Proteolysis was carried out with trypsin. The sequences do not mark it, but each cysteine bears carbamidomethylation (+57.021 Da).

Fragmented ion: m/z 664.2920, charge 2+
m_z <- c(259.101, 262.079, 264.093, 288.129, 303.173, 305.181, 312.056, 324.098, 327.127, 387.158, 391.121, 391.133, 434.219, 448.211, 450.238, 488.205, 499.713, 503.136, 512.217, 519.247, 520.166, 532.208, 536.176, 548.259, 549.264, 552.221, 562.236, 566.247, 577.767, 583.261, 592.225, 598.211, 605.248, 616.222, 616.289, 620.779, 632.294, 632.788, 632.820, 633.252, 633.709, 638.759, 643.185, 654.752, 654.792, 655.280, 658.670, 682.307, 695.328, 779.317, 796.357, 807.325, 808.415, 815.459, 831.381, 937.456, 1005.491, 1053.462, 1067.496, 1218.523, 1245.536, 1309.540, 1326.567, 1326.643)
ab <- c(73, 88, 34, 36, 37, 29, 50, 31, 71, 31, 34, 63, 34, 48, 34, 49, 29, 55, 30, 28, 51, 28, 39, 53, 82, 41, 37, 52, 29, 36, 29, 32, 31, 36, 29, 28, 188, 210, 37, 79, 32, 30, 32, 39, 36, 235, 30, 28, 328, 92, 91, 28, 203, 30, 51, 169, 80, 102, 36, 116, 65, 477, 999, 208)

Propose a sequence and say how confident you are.
M[Oxidation]NEELFNEASK (prob. 99%)

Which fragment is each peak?
b2: 262.079
y3: 305.181
b3-CH4SO: 327.127
b3: 391.133
y4: 434.219
b4-NH3: 503.136
b4: 520.166
y5: 548.259
b5-NH3: 616.222
p-CH4SO++: 632.294
b5: 633.252
p-H2O++: 655.280
y6: 695.328
y7: 808.415
y8: 937.456

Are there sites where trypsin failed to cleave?
Count: 0.

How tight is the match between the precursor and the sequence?
theoretical_mz=664.2954; error=-5.1 ppm.

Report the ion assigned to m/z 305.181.
The ion at m/z 305.181 is y3, corresponding to the last 3 residues (ASK), charge 1+.